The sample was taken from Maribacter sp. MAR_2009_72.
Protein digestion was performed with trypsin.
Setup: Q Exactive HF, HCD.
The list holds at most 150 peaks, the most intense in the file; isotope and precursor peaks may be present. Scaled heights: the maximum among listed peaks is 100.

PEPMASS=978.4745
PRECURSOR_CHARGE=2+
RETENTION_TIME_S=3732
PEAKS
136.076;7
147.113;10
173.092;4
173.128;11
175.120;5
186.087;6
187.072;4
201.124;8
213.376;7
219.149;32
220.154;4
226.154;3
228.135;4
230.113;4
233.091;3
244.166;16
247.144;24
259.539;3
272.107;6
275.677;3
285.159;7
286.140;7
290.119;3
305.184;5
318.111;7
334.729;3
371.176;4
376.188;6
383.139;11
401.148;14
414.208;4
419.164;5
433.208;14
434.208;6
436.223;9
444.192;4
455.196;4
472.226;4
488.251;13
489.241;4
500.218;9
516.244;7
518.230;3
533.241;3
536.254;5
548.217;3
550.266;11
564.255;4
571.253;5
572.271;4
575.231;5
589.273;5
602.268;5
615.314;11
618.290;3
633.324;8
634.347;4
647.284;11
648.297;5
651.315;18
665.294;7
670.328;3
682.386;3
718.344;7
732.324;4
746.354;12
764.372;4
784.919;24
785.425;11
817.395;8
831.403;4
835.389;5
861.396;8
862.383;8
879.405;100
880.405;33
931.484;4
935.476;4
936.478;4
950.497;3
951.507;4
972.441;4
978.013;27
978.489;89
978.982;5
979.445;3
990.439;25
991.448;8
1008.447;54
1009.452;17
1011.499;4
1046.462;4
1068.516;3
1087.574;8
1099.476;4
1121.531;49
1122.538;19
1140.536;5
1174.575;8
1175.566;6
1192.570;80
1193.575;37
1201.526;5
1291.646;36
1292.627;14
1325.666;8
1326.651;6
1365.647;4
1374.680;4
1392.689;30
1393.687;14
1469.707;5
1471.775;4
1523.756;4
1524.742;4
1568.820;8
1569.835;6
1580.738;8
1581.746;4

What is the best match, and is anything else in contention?
FVEGMTVAIEPMTNMGTK
Confidence: high

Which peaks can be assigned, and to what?
ion	m/z
y1	147.11
TV-28 internal	173.13
EG internal	187.07
TV internal	201.12
a2	219.15
a2 iso1	220.15
b2	247.14
GMT-18 internal	272.11
VEG internal	286.14
GMT internal	290.12
y3	305.18
EGM internal	318.11
b3	376.19
b4	433.21
b4 iso1	434.21
y4	436.22
PMTN internal	444.19
y5-17	533.24
a5	536.25
y5	550.27
b5	564.26
PMTNM internal	575.23
b6-18	647.28
y6	651.32
b6	665.29
b7-18	746.35
b7	764.37
b8-18	817.40
b8	835.39
y8-18	861.40
y8-17	862.38
y8	879.41
y8 iso1	880.41
y9-18	990.44
y9-18 iso1	991.45
y9	1008.45
y9 iso1	1009.45
y10	1121.53
y10 iso1	1122.54
b11	1174.58
y11	1192.57
y11 iso1	1193.58
y12	1291.65
y13-18	1374.68
y13	1392.69
y13 iso1	1393.69
y14	1523.76
y15	1580.74
y15 iso1	1581.75

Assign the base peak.
m/z 879.405 corresponds to y8, i.e. the last 8 residues (PMTNMGTK), charge 1+.